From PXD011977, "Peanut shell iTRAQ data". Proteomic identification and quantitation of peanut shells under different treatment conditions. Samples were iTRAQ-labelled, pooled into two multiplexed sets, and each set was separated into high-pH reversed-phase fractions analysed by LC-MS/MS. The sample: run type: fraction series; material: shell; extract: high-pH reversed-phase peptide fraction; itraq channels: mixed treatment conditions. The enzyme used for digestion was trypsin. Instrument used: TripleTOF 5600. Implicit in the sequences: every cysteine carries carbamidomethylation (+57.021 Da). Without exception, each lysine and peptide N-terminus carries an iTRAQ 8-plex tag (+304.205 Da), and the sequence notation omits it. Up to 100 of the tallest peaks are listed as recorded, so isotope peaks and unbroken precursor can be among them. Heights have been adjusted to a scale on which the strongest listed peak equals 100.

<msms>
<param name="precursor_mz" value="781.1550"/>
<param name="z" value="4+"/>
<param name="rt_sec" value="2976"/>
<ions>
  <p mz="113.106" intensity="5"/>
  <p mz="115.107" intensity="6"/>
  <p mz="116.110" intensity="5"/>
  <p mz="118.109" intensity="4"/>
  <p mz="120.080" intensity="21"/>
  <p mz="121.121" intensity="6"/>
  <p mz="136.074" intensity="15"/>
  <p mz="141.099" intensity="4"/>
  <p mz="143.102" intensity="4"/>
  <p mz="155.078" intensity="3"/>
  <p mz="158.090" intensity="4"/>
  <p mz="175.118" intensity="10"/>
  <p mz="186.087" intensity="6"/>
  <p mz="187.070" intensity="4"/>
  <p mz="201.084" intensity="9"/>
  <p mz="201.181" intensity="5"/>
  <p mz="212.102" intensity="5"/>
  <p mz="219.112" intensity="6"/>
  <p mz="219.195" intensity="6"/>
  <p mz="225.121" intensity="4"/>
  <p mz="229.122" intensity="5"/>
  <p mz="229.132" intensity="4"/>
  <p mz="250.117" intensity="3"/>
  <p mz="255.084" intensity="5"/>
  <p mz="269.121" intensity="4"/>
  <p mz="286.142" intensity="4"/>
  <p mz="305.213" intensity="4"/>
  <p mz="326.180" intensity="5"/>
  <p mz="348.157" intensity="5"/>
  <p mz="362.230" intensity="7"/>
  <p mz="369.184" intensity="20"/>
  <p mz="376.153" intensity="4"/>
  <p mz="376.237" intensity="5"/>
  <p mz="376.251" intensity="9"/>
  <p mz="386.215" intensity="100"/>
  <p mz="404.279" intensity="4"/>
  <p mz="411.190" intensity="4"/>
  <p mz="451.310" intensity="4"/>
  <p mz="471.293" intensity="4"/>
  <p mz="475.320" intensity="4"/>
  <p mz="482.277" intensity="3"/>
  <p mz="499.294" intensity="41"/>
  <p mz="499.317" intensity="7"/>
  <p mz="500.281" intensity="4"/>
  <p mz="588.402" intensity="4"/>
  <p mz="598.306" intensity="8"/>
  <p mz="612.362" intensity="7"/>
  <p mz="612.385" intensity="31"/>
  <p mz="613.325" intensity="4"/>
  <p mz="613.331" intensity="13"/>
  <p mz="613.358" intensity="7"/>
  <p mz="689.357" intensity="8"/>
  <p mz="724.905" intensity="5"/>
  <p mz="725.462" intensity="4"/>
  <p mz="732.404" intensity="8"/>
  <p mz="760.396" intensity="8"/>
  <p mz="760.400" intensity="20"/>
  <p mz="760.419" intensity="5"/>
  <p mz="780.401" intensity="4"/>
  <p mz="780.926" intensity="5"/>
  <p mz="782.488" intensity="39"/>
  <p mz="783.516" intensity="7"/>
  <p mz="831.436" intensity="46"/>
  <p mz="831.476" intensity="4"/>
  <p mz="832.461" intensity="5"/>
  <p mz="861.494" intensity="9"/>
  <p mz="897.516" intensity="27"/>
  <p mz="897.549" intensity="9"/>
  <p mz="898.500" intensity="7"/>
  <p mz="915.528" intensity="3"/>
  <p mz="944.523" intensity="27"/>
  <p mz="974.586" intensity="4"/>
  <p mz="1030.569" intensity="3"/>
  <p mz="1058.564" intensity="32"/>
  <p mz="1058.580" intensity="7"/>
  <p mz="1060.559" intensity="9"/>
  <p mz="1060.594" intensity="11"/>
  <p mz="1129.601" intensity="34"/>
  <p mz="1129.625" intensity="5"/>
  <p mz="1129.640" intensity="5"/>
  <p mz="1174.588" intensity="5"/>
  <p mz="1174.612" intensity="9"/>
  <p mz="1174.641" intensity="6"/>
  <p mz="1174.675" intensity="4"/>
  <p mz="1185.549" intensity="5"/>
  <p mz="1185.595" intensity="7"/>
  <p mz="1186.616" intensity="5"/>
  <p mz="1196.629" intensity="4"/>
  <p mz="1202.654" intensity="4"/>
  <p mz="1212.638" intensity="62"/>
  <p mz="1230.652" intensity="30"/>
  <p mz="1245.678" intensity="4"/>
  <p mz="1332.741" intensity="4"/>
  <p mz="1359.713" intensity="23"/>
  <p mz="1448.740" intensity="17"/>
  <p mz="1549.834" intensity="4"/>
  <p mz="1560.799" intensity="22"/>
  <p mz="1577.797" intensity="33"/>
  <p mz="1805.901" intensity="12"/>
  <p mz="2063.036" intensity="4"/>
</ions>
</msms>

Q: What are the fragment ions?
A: y1 +R at 175.12; y4 +PGG at 386.22; y6 +LL at 612.39; y7 +L at 725.46; y9 +DG at 897.52; y10 +Y at 1060.59; y11 +N at 1174.61; y12 +A at 1245.68; b1 +G at 362.23; b2 +H at 499.29; b3 +N at 613.33; b4 +F at 760.40; b5 +A at 831.44; b6 +L at 944.52; b7 +N at 1058.56; b8 +A at 1129.60; b9 +T at 1230.65; b10++ +F at 689.36; b11 +A at 1448.74; b12 +E at 1577.80; b14 +ID at 1805.90; y1-NH3 at 158.09; y4-NH3 at 369.18; y5-NH3 at 482.28; b9-H2O at 1212.64; b10-H2O at 1359.71; b12-NH3 at 1560.80; a2 at 471.29; a4 at 732.40; a7 at 1030.57; a9 at 1202.65; int(NA) at 186.09; int(DA) at 187.07; int(PGG) at 212.10; int(FA) at 219.11; int(FAE) at 348.16; Y immonium at 136.07; whole tag at 305.21; reporter ion at 113.11; reporter ion at 115.11; reporter ion at 116.11; reporter ion at 118.11; reporter ion at 121.12

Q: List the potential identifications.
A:
1. GHNFALNATFAEIDAANYDGLLLPGGR - 99%

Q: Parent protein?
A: DJ-1/PfpI domain-containing protein (Ahy_A03g011231, A0A445DQ50), residues 64 to 90.

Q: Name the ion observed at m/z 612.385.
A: At m/z 612.385 the ion is y6, which denotes the last 6 residues (LLPGGR), charge 1+.